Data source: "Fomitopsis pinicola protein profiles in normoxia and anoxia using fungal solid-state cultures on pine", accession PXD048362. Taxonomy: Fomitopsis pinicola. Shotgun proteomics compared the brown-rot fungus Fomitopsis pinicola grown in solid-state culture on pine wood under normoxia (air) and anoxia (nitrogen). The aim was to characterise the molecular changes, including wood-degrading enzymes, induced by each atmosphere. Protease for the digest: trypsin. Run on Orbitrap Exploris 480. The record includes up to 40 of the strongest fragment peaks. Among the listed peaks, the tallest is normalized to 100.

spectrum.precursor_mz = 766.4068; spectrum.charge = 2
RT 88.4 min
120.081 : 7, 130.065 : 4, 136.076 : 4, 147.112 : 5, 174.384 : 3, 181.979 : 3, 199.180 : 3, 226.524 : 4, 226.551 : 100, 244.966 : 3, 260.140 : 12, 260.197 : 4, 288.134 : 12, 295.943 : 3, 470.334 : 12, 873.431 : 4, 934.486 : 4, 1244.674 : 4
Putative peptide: TWFQQQGWPLLK
Match probability: 0.90
Chemical formula: C75H106N18O17 | Precursor error: +0.5 ppm | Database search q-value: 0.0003
Peaks accounted for: 120.08 imm. F | 147.11 y1 | 260.14 a2 | 260.20 y2 | 288.13 b2 | 470.33 y4 | 1244.67 y10